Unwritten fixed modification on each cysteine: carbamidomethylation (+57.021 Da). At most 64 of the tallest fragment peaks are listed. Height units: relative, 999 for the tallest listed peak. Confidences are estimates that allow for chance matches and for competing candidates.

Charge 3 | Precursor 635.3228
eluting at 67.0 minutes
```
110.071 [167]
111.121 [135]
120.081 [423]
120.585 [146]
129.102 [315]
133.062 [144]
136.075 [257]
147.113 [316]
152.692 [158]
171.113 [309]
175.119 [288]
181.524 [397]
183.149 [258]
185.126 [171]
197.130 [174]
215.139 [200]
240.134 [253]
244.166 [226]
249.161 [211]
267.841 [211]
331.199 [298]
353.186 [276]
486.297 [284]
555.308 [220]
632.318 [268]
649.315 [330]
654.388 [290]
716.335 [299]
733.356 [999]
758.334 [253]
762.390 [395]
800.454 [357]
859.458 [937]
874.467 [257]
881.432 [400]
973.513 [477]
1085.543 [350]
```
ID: KTM[Oxidation]EINPTNPIMEELK
Certainty: 0.90
Modified residues: oxidation on M3
Elemental formula: C81H138N20O28S2
Calculated monoisotopic mass: 1902.9431 Da
Error: +1.8 ppm
Backbone bonds with an ion: 5 of 15
From protein: Heat shock protein HSP90 (HSP90, A0A125YVB7)
Measured neutral mass: 1902.947 Da
Residues whose order the peaks leave open: K1-N6, P7-T8, P10-I11, M12-L15
Peak assignments:
147.113	y1
649.315	y5
859.458	y7
973.513	y8
733.356	b6
129.102	y1-H2O
716.335	b6-NH3

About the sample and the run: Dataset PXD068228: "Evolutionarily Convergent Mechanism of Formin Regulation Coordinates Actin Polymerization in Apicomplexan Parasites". Source organism: Toxoplasma gondii ME49. Conditions of this sample: strain: ME49; extract: in-gel tryptic digest. Enzyme used for proteolysis: trypsin. Spectra were acquired on Orbitrap Eclipse.